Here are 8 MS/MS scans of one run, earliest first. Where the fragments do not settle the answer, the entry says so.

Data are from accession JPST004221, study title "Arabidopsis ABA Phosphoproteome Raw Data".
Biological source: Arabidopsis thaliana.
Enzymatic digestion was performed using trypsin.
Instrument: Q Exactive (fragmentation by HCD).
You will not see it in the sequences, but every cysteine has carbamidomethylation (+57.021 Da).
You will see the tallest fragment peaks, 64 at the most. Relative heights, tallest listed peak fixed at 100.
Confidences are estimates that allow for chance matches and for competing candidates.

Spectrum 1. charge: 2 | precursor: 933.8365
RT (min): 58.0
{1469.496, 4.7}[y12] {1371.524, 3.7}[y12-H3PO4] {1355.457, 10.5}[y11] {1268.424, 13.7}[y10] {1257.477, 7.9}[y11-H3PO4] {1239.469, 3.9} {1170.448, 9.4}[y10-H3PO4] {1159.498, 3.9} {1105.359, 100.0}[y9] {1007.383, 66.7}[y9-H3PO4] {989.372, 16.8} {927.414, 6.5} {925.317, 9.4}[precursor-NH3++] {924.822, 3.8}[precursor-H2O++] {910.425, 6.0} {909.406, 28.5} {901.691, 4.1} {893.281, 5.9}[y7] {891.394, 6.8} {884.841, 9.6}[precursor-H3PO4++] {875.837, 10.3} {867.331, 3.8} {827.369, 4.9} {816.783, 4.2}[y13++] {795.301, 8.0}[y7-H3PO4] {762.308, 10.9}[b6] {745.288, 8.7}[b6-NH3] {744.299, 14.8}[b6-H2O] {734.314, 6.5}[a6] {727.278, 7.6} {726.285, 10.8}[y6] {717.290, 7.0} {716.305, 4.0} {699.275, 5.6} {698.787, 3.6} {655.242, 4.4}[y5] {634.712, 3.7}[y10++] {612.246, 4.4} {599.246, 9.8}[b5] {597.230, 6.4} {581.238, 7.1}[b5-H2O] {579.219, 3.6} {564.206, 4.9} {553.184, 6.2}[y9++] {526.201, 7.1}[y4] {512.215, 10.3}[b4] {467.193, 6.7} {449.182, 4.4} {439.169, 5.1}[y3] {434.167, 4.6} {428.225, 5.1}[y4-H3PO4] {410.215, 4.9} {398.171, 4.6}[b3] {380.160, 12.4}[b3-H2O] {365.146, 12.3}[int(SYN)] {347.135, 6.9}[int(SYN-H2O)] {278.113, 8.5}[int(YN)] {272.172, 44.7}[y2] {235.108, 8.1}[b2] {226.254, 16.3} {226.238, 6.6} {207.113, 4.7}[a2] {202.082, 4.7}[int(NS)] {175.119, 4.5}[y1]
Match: FSYNSYPDS[+79.9663]AESS[+79.9663]PR (very strong)
PTMs: phosphorylation on S9 and phosphorylation on S13
Formula: C74H105N19O34P2
Calculated mass: 1865.6547 Da
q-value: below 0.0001
Measured neutral mass: 1865.658 Da
Residues whose order the peaks leave open: F1-S2, P7-D8

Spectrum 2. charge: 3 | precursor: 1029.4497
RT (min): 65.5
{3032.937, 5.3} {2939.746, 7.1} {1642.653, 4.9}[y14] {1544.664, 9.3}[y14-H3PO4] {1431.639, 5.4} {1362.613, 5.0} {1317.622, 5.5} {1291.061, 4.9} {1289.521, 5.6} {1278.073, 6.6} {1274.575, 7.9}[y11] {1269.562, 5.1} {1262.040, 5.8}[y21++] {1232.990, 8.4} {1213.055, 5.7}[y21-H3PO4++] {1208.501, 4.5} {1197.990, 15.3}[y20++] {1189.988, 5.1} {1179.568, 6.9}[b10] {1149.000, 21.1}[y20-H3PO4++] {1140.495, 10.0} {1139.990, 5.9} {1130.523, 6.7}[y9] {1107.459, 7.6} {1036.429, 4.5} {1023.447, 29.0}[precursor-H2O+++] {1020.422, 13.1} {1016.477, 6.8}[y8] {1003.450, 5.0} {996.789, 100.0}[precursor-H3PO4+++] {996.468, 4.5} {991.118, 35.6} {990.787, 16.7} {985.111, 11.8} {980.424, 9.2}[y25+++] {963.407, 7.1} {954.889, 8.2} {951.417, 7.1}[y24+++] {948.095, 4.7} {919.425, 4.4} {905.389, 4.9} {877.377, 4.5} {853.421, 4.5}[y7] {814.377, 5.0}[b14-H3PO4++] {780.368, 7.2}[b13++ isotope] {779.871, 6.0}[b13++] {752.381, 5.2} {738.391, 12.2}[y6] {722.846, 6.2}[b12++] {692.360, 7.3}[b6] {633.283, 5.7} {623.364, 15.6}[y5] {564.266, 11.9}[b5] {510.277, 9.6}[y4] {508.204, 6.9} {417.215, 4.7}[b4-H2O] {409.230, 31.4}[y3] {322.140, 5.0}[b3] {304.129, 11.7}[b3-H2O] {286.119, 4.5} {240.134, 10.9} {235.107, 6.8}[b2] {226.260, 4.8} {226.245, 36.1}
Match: FSSLEKPQFDHQNS[+79.9663]SGSNYDDLTPHR (moderate); else FSSLEKPQFDHQNSS[+79.9663]GSNYDDLTPHR (very weak)
The site of the modification is ambiguous.
Measured neutral mass: 3085.327 Da

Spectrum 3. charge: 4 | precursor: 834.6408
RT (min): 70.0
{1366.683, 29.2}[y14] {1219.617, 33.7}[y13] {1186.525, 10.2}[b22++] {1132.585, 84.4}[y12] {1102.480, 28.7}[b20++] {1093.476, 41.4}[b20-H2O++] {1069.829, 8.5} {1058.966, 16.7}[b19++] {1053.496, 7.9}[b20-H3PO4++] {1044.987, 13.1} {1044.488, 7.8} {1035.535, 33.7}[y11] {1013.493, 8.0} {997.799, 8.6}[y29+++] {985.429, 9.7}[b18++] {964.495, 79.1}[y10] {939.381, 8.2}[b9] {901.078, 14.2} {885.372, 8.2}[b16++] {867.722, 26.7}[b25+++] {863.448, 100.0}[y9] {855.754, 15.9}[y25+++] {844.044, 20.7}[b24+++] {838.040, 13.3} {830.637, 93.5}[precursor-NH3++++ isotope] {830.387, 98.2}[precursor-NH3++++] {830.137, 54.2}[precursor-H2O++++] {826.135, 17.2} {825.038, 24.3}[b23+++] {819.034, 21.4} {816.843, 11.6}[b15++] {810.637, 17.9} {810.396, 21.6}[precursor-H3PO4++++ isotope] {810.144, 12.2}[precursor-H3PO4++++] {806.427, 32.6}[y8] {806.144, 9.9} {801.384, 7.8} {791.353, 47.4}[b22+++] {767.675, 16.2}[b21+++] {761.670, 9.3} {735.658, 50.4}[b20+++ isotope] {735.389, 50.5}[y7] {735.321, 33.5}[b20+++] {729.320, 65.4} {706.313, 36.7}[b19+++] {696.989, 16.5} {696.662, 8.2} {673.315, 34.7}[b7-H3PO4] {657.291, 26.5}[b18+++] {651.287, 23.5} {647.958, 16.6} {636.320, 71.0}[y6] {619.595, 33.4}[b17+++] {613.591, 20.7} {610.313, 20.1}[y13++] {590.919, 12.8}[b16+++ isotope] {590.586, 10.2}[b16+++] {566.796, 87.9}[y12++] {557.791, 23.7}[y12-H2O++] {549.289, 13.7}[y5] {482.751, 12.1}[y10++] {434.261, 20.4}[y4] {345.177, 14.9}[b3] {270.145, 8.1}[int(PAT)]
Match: KTDGSTT[+79.9663]PAYAHGQHHSIFSPATGAVSDSSLK (weak); else KTDGS[+79.9663]TTPAYAHGQHHSIFSPATGAVSDSSLK (very weak); else KTDGST[+79.9663]TPAYAHGQHHSIFSPATGAVSDSSLK (very weak)
The site of the modification is ambiguous.
Measured neutral mass: 3334.534 Da

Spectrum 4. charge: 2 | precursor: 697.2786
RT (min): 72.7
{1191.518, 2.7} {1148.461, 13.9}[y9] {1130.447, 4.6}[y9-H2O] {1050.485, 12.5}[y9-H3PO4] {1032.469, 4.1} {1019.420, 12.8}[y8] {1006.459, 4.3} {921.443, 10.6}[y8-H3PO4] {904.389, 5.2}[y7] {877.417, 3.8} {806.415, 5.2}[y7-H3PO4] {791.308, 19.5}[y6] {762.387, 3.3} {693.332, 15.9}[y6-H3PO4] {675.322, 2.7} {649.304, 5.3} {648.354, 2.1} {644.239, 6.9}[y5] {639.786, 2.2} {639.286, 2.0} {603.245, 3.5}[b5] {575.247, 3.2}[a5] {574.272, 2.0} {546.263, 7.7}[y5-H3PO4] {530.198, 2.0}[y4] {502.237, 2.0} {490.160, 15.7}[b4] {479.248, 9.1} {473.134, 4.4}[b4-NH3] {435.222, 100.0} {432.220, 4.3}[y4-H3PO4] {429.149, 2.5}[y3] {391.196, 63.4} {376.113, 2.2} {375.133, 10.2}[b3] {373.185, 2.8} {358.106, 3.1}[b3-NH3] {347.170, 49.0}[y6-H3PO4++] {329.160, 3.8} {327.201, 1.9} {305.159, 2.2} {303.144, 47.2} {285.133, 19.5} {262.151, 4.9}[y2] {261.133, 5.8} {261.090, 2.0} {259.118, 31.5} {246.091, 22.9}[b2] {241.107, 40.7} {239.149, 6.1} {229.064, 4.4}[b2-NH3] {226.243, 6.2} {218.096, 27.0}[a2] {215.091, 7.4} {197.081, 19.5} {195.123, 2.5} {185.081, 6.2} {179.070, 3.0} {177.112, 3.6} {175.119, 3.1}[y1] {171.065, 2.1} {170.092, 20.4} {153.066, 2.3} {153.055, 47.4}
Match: NMEDIFNTS[+79.9663]SR (strong); else NMEDIFNTSS[+79.9663]R (very weak)
The site of the modification is ambiguous.
PTMs: phosphorylation on S9
Formula: C53H85N16O24PS
Calculated mass: 1392.5381 Da
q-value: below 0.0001
Measured neutral mass: 1392.543 Da
Residues whose order the peaks leave open: N1-M2

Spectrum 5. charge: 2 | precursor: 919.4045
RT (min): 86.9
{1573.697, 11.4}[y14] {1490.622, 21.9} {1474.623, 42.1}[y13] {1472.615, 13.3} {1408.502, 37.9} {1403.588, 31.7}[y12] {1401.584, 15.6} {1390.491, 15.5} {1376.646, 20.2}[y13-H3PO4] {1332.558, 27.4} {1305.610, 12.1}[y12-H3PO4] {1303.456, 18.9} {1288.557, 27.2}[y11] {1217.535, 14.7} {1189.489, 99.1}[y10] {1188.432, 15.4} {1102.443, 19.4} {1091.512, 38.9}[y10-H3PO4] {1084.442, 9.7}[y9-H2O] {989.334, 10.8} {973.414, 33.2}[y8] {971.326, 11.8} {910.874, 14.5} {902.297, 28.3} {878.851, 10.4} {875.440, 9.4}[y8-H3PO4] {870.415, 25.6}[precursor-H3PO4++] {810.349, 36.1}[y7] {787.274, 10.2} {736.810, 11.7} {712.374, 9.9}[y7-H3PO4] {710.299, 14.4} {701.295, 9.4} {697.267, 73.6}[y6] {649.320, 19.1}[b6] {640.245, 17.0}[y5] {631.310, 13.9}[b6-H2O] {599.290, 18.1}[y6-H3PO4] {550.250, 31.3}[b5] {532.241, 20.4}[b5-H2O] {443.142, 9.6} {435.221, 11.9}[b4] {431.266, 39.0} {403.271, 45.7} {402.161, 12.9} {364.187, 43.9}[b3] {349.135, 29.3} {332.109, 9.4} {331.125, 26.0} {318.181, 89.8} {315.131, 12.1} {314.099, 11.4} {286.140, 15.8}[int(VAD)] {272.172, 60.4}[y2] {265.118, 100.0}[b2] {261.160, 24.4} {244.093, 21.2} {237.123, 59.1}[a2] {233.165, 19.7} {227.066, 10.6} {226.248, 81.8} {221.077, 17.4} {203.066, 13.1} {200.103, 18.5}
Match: TYVADVSEYLGSNS[+79.9663]PR (strong)
PTMs: phosphorylation on S14
Formula: C76H117N20O31P
Calculated mass: 1836.7931 Da
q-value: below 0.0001
Measured neutral mass: 1836.794 Da
Residues whose order the peaks leave open: T1-Y2, S7-E8, S12-S14, P15-R16
Apparently also in the isolation window: IFGLPDDDNTEDSAQDS, charge 2, m/z 919.88; its peaks: 221.077 y2, 261.160 b2, 318.181 b3, 349.135 y3, 431.266 b4, 1217.535 b11, 1332.558 b12, 1408.502 y13, 1490.622 b14

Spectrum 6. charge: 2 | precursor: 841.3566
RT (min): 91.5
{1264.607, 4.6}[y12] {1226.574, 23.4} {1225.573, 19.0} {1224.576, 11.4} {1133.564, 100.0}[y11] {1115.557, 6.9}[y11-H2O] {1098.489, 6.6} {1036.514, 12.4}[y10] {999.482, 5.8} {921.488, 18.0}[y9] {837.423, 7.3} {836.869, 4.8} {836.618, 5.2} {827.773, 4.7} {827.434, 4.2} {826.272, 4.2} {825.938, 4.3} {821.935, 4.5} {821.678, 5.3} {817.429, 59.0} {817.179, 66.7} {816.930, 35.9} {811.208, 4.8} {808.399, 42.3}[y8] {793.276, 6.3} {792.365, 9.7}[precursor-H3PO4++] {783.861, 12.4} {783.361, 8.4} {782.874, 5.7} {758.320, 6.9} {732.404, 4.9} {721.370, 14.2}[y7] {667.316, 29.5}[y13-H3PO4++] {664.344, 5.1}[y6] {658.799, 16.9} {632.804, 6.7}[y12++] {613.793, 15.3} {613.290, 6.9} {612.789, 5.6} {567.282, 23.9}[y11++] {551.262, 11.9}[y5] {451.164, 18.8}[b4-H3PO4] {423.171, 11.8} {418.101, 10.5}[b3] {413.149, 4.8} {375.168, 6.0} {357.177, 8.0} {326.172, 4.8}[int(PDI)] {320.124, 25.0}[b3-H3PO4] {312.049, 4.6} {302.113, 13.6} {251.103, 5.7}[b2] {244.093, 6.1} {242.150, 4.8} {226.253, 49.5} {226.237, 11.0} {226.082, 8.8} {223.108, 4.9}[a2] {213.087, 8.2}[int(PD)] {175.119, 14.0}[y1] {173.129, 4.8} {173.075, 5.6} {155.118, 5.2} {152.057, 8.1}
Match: YSS[+79.9663]MPDISGLSMSAR (very strong)
PTMs: phosphorylation on S3
Formula: C66H109N18O27PS2
Calculated mass: 1680.6889 Da
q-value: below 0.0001
Measured neutral mass: 1680.699 Da
Residues whose order the peaks leave open: Y1-S2, S11-A14

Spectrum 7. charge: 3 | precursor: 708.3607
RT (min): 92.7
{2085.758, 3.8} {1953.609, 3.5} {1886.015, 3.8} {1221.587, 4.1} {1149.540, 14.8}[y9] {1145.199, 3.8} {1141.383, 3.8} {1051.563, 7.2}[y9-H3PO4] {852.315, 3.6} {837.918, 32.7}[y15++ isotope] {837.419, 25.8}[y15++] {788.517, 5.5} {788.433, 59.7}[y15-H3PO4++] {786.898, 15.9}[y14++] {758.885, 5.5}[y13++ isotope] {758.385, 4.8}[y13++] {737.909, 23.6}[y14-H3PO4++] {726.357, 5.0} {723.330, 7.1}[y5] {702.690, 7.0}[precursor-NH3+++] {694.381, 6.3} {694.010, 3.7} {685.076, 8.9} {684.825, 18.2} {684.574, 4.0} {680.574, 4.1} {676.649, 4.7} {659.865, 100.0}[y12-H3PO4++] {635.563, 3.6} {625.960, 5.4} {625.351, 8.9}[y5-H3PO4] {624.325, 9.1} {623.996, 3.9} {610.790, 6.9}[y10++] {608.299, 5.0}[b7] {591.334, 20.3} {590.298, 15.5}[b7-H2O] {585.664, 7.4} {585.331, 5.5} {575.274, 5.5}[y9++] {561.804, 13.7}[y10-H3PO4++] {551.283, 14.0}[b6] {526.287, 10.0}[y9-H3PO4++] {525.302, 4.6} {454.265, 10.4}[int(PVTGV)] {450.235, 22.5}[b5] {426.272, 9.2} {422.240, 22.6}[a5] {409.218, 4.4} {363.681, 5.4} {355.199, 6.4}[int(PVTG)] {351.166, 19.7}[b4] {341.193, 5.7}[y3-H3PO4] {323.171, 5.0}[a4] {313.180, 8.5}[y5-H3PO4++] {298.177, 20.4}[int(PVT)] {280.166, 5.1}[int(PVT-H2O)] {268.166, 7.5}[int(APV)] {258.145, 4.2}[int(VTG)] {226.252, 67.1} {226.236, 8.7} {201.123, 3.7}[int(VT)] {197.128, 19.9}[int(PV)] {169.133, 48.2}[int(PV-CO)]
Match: [-17.0265]-QAAPVTGVPVAPTLDQRPS[+79.9663]R (strong)
PTMs: cyclisation to pyroglutamate on the N-terminus and phosphorylation on S19
Formula: C89H148N27O31P
Calculated mass: 2122.0572 Da
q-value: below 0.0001
Measured neutral mass: 2122.060 Da
Residues whose order the peaks leave open: Q1-P4, V8-V10, P12-D15, Q16-R20

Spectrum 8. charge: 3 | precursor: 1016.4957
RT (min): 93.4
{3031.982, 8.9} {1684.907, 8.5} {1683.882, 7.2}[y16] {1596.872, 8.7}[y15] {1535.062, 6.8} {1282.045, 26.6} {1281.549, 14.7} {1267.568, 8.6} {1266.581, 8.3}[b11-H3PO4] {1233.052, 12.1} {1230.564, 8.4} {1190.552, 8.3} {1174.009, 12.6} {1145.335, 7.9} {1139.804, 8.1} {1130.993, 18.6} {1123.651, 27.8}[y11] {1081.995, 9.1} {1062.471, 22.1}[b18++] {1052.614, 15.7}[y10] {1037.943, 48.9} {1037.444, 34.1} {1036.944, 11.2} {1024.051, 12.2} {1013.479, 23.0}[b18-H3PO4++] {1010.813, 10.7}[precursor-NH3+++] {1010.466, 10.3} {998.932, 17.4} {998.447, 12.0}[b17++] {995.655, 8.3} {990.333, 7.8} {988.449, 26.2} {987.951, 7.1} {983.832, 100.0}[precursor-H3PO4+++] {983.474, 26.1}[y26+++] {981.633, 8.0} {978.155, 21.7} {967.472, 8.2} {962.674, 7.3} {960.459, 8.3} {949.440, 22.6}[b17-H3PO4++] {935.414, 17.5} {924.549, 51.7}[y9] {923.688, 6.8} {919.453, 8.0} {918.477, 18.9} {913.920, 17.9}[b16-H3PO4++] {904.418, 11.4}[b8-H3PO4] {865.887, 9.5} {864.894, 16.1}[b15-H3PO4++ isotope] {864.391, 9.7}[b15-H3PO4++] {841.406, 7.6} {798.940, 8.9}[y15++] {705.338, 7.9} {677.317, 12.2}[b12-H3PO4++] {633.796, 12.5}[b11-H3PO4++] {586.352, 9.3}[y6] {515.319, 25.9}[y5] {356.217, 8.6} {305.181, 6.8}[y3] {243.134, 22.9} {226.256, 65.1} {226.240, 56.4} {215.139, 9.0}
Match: VAS[+79.9663]DTYREPHQSPYNVAQPLQAPIGTK (moderate); else VASDT[+79.9663]YREPHQSPYNVAQPLQAPIGTK (very weak)
The site of the modification is ambiguous.
Measured neutral mass: 3046.465 Da